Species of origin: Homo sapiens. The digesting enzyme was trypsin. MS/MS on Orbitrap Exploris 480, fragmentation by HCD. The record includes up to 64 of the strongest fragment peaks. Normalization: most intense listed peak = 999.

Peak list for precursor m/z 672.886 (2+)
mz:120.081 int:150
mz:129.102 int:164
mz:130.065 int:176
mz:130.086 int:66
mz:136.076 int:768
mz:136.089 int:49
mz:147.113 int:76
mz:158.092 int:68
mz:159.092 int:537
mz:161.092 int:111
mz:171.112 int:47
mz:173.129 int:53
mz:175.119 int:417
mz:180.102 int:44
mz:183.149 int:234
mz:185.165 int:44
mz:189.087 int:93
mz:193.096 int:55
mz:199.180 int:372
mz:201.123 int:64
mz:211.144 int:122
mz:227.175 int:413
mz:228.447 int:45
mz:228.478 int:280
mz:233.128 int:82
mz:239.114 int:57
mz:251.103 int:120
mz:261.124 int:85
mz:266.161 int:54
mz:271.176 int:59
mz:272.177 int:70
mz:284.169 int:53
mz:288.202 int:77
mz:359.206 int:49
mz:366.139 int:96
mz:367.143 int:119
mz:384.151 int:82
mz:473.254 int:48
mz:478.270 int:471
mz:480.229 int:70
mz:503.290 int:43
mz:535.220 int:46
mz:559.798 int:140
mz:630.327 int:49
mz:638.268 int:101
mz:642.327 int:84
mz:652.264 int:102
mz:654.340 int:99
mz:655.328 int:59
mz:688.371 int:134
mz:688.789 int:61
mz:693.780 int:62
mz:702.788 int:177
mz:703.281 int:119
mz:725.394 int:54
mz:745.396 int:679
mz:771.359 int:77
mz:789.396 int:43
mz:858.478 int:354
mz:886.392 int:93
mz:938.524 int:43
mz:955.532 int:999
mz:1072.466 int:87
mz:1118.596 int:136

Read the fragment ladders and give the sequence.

The precursor at m/z 672.886, charge 2+, has a neutral mass of 1343.757 Da.

y ladder as read from the C-terminus, with water plus a proton (19.018) as the base:
y1 175.119: +156.101 = R
y2 288.202: +113.083 = L/I
y4 503.290: +215.088 = maybe N + T, or Q + S; order not shown
y6 688.371: +185.081 = maybe A + N, or G + Q; order not shown
y7 745.396: +57.025 = G
y8 858.478: +113.082 = L/I
y9 955.532: +97.054 = P
y10 1118.596: +163.064 = Y
Beyond the last y ion, up to the whole peptide (MH+): 226.17 = perhaps L/I + L/I

Result: <226.17>YPLG<185.081><215.088>LR, incomplete where a mass is shown. Leu and Ile weigh the same, so both are written L.

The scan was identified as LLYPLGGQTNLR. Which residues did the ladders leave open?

- LL: calculated 226.168, observed 226.17
- GQ: calculated 185.080, observed 185.081
- TN: calculated 215.091, observed 215.088
Total: 1343.756 Da calculated, 1343.757 Da from the precursor.

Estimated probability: 99%
Peaks accounted for:
imm(Y)	136.076
y1-NH3	158.092
internal-LG	171.112
y1	175.119
internal-PL-CO	183.149
a2	199.180
internal-PL	211.144
b2	227.175
internal-YP-CO	233.128
internal-YP	261.124
y2-NH3	271.176
y2	288.202
y9 2+	478.270
y4	503.290
y10 2+	559.798
y6	688.371
y7	745.396
y8	858.478
y9	955.532
y10	1118.596